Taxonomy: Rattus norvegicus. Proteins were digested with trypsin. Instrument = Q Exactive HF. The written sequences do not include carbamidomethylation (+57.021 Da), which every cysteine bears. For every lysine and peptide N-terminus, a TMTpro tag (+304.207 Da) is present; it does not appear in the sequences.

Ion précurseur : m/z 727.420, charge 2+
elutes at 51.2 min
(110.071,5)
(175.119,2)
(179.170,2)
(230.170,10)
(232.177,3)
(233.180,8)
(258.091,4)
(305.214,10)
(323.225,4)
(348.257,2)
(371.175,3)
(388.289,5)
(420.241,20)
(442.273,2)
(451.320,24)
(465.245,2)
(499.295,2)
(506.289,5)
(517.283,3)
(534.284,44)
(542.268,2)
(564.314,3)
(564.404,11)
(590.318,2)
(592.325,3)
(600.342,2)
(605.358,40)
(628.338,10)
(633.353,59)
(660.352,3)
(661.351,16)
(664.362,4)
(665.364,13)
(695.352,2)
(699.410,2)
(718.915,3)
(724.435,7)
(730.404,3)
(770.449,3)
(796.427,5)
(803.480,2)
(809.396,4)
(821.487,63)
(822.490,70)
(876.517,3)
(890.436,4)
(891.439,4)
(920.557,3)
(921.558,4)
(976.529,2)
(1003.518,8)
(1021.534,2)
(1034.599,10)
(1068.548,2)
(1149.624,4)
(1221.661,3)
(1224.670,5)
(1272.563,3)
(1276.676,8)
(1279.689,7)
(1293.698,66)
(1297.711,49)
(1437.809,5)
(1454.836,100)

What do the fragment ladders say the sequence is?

Precursor m/z 727.420 at 2+ works out to 1452.825 Da neutral mass.

The y ladder begins at 19.018 (water plus a proton) and is read from the C-terminus:
y1 451.320: +432.302 = K(+304.21)
y2 564.404: +113.084 = L/I
y3 724.435: +160.031 = C(+57.02)
y4 821.487: +97.052 = P
y5 920.557: +99.070 = V
y6 1034.599: +114.042 = N
Spacing between the final y ion and MH+: 419.23 = D with the terminal +304.21

b-ion ladder, read starting at the N-terminus, from a single proton (1.007):
b1 420.241: +419.234 = D with the terminal +304.21
b2 534.284: +114.043 = N
b3 633.353: +99.069 = V
b4 730.404: +97.051 = P
b5 890.436: +160.032 = C(+57.02)
b6 1003.518: +113.082 = L/I
Whole peptide (MH+, less water) minus the last b ion: 432.30 = K(+304.21)

So the match is DNVPCLK, and its mass works out to 1452.826 Da. The ladders do not distinguish L from I.

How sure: very strong
Interpreted peaks:
mz,ion
451.32,y1
564.40,y2
724.44,y3
821.49,y4
920.56,y5
1034.60,y6
420.24,b1
534.28,b2
633.35,b3
730.40,b4
890.44,b5
1003.52,b6
803.48,y4-18
506.29,a2
605.36,a3
371.18,internal-PCL
305.21,intact tag
891.44,b5 isotope